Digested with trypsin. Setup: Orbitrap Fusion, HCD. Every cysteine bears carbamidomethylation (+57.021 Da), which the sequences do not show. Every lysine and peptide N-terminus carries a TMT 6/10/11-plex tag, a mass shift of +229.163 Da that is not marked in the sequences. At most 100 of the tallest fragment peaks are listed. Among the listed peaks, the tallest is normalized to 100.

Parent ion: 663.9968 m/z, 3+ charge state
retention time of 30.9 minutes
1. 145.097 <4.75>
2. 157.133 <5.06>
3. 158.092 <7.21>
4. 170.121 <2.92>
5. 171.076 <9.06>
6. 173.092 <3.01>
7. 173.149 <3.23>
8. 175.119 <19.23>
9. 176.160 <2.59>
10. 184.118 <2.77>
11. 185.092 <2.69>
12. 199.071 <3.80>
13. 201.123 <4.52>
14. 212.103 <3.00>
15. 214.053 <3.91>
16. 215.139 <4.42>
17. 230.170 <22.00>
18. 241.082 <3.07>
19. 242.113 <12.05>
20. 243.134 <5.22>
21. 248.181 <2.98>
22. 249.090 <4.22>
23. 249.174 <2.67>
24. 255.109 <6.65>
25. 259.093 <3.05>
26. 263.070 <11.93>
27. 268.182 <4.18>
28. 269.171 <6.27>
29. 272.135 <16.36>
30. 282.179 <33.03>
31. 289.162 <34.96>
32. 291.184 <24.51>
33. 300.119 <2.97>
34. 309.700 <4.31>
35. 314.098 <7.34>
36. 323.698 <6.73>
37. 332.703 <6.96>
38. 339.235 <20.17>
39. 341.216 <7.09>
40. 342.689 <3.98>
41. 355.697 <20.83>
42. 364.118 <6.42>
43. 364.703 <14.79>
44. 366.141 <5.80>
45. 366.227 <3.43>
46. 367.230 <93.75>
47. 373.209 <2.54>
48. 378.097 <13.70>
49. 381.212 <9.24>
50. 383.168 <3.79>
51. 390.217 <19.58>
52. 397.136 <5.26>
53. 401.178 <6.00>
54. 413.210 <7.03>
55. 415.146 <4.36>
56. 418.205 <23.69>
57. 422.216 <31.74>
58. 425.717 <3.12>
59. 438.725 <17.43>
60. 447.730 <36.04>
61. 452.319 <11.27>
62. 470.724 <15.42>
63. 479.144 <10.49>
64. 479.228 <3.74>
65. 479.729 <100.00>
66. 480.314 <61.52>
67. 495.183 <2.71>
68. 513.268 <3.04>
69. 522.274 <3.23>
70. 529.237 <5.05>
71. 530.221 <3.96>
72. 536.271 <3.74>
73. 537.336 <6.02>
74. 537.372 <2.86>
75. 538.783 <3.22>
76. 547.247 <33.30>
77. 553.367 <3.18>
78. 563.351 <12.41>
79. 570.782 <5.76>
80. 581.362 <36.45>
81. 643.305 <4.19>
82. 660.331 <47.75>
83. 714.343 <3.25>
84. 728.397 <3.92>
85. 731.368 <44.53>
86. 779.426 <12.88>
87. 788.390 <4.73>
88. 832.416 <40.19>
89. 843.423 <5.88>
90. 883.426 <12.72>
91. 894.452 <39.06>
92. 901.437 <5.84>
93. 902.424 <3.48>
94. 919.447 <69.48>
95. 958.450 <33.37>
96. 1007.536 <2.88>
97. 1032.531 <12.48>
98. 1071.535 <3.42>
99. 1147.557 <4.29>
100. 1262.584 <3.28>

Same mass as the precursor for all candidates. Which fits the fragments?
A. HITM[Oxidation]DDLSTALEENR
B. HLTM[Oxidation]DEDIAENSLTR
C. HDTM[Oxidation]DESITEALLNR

(A)
Matched b and y fragment ions: 24 for A, 12 for B and 4 for C.

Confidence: confident
Peaks accounted for: {"479.729": "b6^2", "367.230": "b1", "919.447": "y8", "480.314": "b2", "660.331": "y5", "731.368": "y6", "832.416": "y7", "894.452": "b6-CH4SO", "581.362": "b3", "289.162": "y2", "958.450": "b6", "547.247": "y4", "282.179": "b3-H2O^2", "422.216": "b5^2", "291.184": "b3^2", "418.205": "y3", "230.170": "cleaved tag", "355.697": "b4-H2O^2", "339.235": "a1", "175.119": "y1", "272.135": "y2-NH3", "470.724": "b6-H2O^2", "364.703": "b4^2", "378.097": "int(M[Oxidation]DD)", "779.426": "b5-CH4SO", "1032.531": "y9", "563.351": "b3-H2O", "263.070": "int(M[Oxidation]D)", "452.319": "a2", "479.144": "int(TM[Oxidation]DD)", "158.092": "y1-NH3", "413.210": "b5-H2O^2", "364.118": "int(TM[Oxidation]D)", "401.178": "y3-NH3", "843.423": "b5", "901.437": "y8-H2O", "570.782": "b8-H2O^2", "243.134": "int(LE)", "529.237": "y4-H2O", "145.097": "int(TA-CO)", "201.123": "int(LS)", "215.139": "int(IT)", "1147.557": "y10", "249.090": "int(TM[Oxidation])", "643.305": "y5-NH3", "530.221": "y4-NH3", "728.397": "b4", "536.271": "b7^2", "902.424": "y8-NH3", "1071.535": "b7", "1262.584": "y11", "714.343": "y6-NH3", "553.367": "a3", "241.082": "int(EE-H2O)", "259.093": "int(EE)", "173.092": "int(TA)", "1007.536": "b7-CH4SO", "184.118": "b1^2", "373.209": "int(LSTA)"}